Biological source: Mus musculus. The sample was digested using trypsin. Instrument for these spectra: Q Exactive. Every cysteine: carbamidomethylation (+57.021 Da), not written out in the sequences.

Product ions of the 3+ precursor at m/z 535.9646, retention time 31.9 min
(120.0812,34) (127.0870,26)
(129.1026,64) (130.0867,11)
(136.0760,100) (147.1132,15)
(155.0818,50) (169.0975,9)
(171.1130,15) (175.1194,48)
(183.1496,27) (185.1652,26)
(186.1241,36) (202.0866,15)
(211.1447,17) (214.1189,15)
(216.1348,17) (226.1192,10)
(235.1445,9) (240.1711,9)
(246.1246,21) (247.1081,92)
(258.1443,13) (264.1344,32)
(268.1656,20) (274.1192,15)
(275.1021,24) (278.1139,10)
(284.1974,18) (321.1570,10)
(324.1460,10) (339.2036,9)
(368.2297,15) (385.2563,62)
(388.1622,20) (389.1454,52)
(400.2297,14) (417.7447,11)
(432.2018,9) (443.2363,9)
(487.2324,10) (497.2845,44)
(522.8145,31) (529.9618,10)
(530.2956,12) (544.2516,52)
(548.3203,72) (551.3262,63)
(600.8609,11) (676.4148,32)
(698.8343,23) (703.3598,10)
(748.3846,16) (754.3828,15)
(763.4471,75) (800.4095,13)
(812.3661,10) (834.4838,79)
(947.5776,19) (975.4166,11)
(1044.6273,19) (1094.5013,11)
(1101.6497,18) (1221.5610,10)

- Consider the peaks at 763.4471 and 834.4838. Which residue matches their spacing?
  Gap 71.0367: alanine (A), residue mass 71.0371.

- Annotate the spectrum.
    175.1194 y1+
  385.2563 y3+
  548.3203 y4+
  676.4148 y5+
  763.4471 y6+
  834.4838 y7+
  417.7447 y7++
  947.5776 y8+
  1044.6273 y9+
  522.8145 y9++
  1101.6497 y10+
  551.3262 y10++
  600.8609 y11++
  368.2297 y3-NH3+
  274.1192 b2-H2O+
  275.1021 b2-NH3+
  388.1622 b3-H2O+
  389.1454 b3-NH3+
  487.2324 b4-H2O+
  544.2516 b5-H2O+
  754.3828 b7-H2O+
  264.1344 a2+
  529.9618 precursor-H2O+++
  127.0870 internal GP-CO
  155.0818 internal GP
  183.1496 internal PL-CO
  186.1241 internal NV-CO
  211.1447 internal PL
  214.1189 internal NV
  216.1348 internal SK
  268.1656 internal GPL
  278.1139 internal YN
  339.2036 internal GPLA
  136.0760 imm(Y)
  530.2956 precursor-H2O+++ 13C

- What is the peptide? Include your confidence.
  QYNVGPLASKYPLR (confidence 99%)